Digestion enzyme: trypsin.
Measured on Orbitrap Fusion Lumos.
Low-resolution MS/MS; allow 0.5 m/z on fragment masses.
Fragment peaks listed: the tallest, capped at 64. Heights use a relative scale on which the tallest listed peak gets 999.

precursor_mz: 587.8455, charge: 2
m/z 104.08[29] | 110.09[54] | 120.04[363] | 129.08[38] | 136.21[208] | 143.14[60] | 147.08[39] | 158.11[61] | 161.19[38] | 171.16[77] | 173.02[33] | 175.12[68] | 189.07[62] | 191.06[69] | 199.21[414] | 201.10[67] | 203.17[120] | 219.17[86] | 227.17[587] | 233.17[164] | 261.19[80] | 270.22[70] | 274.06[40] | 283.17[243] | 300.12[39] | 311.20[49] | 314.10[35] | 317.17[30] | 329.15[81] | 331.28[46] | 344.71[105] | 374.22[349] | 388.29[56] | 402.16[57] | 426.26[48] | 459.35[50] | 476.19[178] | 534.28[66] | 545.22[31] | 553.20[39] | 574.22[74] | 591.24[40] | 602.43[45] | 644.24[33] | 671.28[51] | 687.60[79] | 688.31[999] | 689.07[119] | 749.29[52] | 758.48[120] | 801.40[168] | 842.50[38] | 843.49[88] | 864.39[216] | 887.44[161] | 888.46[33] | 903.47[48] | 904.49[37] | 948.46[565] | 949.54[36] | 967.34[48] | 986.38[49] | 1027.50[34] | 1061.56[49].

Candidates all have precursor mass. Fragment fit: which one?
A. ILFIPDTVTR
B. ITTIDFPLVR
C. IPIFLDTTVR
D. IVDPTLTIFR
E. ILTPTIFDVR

Final answer: A, ILFIPDTVTR. b and y ions matched to peaks: 10 for A, 3 for B, 6 for C, 2 for D and 5 for E.

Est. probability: 99%
What each peak is: 175.12 y1, 476.19 y4, 591.24 y5, 688.31 y6, 344.71 y6(2+), 801.40 y7, 948.46 y8, 1061.56 y9, 227.17 b2, 374.22 b3, 158.11 y1-NH3, 574.22 y5-NH3, 199.21 a2, 120.04 imm F, 949.54 y8 isotope